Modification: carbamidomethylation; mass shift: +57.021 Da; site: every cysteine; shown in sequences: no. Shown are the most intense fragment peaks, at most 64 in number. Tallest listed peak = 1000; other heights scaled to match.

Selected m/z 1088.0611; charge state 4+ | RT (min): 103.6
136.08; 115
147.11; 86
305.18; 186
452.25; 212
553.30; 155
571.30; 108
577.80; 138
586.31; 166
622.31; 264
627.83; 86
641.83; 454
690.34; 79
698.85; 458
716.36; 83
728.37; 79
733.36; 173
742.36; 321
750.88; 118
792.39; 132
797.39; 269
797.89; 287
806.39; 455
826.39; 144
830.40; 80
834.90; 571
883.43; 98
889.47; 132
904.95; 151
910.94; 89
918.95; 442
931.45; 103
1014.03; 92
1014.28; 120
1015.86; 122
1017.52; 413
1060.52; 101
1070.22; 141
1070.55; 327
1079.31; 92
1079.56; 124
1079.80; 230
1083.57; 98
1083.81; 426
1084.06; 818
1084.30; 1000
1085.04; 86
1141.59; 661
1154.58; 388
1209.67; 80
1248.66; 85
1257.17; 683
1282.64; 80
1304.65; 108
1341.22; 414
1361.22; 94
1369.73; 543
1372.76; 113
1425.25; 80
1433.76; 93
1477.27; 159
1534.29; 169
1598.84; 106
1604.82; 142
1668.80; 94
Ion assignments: y(1) +K 147.11, y(3) +GT 305.18, y(4) +F 452.25, y(5) +T 553.30, y(6) +Y 716.36, y(7) +N 830.40, y(8) +T 931.45, y(10) +PL 1141.59, y(10)++ 571.30, y(11) +Y 1304.65, y(22)++ 1257.17, y(24)++ +PA 1341.22, y(25)++ +G 1369.73, y(26)++ +Q 1433.76, y(27)++ +S 1477.27, y(28)++ +N 1534.29, b(5) 622.31, b(8) +PGL 889.47, b(9) +Q 1017.52, b(10) +H 1154.58, b(10)++ 577.80, b(11) +Q 1282.64, b(11)++ 641.83, b(12)++ +N 698.85, b(13)++ +S 742.36, b(14)++ +Q 806.39, b(15) +G 1668.80, b(15)++ 834.90, b(16)++ +P 883.43, b(17)++ +A 918.95, b(20)++ +PSV 1060.52, b(28)+++ 1015.86, b(29)++ +Y 1604.82, b(29)+++ 1070.22, y(22)-NH3++ 1248.66, y(25)-NH3++ 1361.22, y(26)-NH3++ 1425.25, b(12)-NH3++ 690.34, b(13)-H2O++ 733.36, b(14)-H2O++ 797.39, b(14)-NH3++ 797.89, b(15)-NH3++ 826.39, precursor-NH3++++ 1083.81, Imm-Y 136.08, b(29)+++ isotope 1070.55, precursor-NH3++++ isotope 1084.06, precursor-NH3++++ 2nd isotope 1084.30
Peptide call: [-17.0265]-QWPARPGLQHQNSQGPAPSVTLNRTINLYPLTNYTFGTK (high, 99%)
Mods: cyclisation to pyroglutamate on the N-terminus
Mass error: +0.3 ppm
Matched intensity: 86%
Bonds covered: 21 of 38
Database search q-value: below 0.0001
Organism: Trichoplusia ni
Observed mass: 4348.215 Da
Order not shown by the fragments: Q1-R5, P6-L8, P18-V20, T21-L28, P30-L31, G37-T38

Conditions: Sample: Trichoplusia ni. Human UBR4/KCMF1/CALM1 E4 ubiquitin ligase complexes (wild type and deletions of the KCMF1 ZZ-DZB domain, the UBR4 BS2 domain or the UBR4 UBL domain) were purified from insect cells. LC-MS identified insect proteins that copurify with the complexes, looking for proteins lost on domain deletion. Digests with three proteases were used to map the native N-termini of the copurified proteins. Each run is a combined search result covering several complex variants. Experimental condition: strain: High Five cells; material: purified recombinant human UBR4/KCMF1/CALM1 complex with copurified insect proteins; extract: HisTrap affinity and size-exclusion purification. Digested with trypsin. The spectra come from Orbitrap Exploris 480, and fragmentation was by HCD.